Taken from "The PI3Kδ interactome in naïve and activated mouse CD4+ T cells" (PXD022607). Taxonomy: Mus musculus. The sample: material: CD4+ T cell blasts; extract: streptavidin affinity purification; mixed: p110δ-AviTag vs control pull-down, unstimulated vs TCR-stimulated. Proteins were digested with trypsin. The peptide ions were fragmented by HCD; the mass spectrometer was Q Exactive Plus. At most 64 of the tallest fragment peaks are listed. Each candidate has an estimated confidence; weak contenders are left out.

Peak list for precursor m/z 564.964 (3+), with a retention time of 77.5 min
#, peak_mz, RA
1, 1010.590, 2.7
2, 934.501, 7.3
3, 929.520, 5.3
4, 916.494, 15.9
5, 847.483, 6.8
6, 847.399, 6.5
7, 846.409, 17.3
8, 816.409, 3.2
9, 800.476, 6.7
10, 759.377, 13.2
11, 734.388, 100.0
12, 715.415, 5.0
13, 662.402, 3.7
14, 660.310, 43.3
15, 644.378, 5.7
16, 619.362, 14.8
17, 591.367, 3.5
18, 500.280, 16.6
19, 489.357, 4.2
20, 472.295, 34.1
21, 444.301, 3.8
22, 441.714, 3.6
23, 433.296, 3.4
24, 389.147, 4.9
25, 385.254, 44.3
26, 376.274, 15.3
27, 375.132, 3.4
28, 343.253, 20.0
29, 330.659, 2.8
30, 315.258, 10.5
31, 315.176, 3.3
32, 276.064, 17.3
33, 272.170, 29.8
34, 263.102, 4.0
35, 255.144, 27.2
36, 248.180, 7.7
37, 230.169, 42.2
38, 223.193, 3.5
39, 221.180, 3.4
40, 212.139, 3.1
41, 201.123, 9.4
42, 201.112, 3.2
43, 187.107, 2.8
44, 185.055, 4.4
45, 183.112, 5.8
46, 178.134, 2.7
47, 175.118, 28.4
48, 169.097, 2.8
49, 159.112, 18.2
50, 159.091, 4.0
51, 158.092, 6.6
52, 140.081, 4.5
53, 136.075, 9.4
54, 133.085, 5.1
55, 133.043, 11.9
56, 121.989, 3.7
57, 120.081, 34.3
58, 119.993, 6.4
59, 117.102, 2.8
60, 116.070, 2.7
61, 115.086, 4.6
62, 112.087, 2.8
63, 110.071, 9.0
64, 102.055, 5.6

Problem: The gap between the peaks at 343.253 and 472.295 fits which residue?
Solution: Measured gap 129.042 versus residue mass 129.043: a match to glutamate (E).

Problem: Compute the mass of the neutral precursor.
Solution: With 1.00728 as the proton mass, (m/z − 1.00728) × 3 = 1691.870 Da.

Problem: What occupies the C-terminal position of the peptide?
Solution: That is arginine (R).

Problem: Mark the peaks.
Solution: 175.118 -> y(1) | 272.170 -> y(2) | 385.254 -> y(3) | 500.280 -> y(4) | 660.310 -> y(5) | 330.659 -> y(5)^2 | 759.377 -> y(6) | 846.409 -> y(7) | 343.253 -> b(1) | 472.295 -> b(2) | 619.362 -> b(3) | 734.388 -> b(4) | 934.501 -> b(6) | 158.092 -> y(1)-NH3 | 255.144 -> y(2)-NH3 | 916.494 -> b(6)-H2O | 315.258 -> a(1) | 444.301 -> a(2) | 591.367 -> a(3) | 159.112 -> int SV-CO | 169.097 -> int SV-H2O | 183.112 -> int IS-H2O | 187.107 -> int SV | 201.123 -> int IS | 263.102 -> int FD | 276.064 -> int C[+57.0215]D | 375.132 -> int VC[+57.0215]D | 389.147 -> int C[+57.0215]DL | 102.055 -> imm. E | 112.087 -> imm. R-NH3 | 120.081 -> imm. F | 133.043 -> imm. C(cam) | 230.169 -> tag ion

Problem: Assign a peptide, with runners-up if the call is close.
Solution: [+229.1629]-LEFDISVC[+57.0215]DLPR
Match confidence: confident, 99%
Other possibilities: n/a

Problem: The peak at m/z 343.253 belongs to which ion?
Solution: m/z 343.253 is assigned as b(1), that is, the first residue (L), charge 1+.

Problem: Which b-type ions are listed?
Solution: b1, b2, b3, b4 and b6.

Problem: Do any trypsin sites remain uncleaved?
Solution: Missed sites: 0.